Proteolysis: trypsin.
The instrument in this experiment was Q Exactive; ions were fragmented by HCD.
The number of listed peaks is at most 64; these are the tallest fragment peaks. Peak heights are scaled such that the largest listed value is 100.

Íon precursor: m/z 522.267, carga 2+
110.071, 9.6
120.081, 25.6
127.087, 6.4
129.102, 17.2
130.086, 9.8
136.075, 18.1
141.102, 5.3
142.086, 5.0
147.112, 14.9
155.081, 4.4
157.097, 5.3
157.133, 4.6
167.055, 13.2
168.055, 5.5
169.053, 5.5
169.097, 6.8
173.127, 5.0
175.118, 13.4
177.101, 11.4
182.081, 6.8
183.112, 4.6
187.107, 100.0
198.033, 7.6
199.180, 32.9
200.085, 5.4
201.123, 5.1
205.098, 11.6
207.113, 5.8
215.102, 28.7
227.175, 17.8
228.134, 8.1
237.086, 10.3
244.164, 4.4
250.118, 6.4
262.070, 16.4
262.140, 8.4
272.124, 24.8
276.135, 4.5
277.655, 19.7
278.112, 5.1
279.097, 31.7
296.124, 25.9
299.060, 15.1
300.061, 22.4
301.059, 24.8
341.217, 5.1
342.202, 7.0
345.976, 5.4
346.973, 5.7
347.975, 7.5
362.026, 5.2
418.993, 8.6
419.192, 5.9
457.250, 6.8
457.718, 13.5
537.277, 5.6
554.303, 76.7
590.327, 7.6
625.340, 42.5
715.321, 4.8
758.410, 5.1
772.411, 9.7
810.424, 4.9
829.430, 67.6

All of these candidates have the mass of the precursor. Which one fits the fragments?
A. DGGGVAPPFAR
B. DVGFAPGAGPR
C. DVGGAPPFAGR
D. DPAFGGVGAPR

B. Ion matches (b and y): 1 for A, 10 for B, 5 for C and 1 for D.

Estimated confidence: 99%
Peaks accounted for: 120.081 = immonium F; 127.087 = int PG-CO; 129.102 = int VG-CO; 141.102 = int AP-CO; 155.081 = int PG; 157.097 = int VG; 169.097 = int AP; 175.118 = y1; 177.101 = int GF-CO; 187.107 = a2; 205.098 = int GF; 215.102 = b2; 272.124 = b3; 276.135 = int GFA; 277.655 = y6 2+; 419.192 = b4; 457.250 = y5; 537.277 = y6-NH3; 554.303 = y6; 625.340 = y7; 772.411 = y8; 829.430 = y9